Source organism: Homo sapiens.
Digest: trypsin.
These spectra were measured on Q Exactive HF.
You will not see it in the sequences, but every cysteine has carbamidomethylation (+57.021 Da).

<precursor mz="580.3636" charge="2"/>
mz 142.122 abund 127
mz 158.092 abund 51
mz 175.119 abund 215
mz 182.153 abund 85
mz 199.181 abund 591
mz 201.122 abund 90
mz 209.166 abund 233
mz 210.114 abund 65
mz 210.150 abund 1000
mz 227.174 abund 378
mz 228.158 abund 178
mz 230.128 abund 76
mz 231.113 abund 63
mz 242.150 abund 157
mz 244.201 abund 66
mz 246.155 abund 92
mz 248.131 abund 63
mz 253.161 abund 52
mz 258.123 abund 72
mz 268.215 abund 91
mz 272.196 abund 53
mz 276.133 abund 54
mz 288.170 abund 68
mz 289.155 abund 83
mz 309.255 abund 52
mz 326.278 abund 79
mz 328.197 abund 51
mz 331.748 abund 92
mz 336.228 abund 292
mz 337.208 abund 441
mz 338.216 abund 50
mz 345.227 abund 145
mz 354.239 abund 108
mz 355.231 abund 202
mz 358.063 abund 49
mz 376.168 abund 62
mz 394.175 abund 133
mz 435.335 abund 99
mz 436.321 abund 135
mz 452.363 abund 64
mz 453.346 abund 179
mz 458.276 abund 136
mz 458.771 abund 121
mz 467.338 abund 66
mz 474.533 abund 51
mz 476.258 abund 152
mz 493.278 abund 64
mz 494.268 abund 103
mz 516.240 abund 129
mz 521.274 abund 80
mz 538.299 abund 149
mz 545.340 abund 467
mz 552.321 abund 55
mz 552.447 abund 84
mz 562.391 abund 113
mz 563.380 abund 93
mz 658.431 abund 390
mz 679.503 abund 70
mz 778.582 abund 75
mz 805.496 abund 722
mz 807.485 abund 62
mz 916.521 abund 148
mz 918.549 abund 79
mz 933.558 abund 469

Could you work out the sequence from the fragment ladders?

Precursor at m/z 580.3636 and 2+, hence neutral mass 1158.713 Da.

Take water plus a proton (19.018) as the start and read the y series from the C-terminus:
y1 175.119: +156.101 = R
y2 246.155: +71.036 = A
y3 345.227: +99.072 = V
y5 545.340: +200.113 = a gap that may be L/I + S, or T + V (this step gives no order)
y6 658.431: +113.091 = L/I
y7 805.496: +147.065 = F
y8 933.558: +128.062 = Q
Beyond the last y ion, up to the whole peptide (MH+): 226.16 = tentatively L/I + L/I

b ladder as read from the N-terminus, with a proton (1.007) as the base:
b2 227.174: +226.167 = tentatively L/I + L/I
b3 355.231: +128.057 = Q

So far the sequence reads {226.167}QFL{200.113}VAR, with masses in place of the unread parts. Any L could be I.

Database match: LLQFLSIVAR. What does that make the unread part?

LL accounts for the 226.167 gap (calc. 226.168).
SI accounts for the 200.113 gap (calc. 200.116).
The peptide's calculated mass is 1158.712 Da.

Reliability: 99%
Explained peaks:
158.092	y1-NH3
175.119	y1
199.181	a2
201.122	internal LS
209.166	b2-H2O
227.174	b2
242.150	internal LQ
246.155	y2
276.133	internal QF
328.197	y3-NH3
345.227	y3
355.231	b3
458.276	y8-H2O++
458.771	y8-NH3++
545.340	y5
658.431	y6
805.496	y7
916.521	y8-NH3
933.558	y8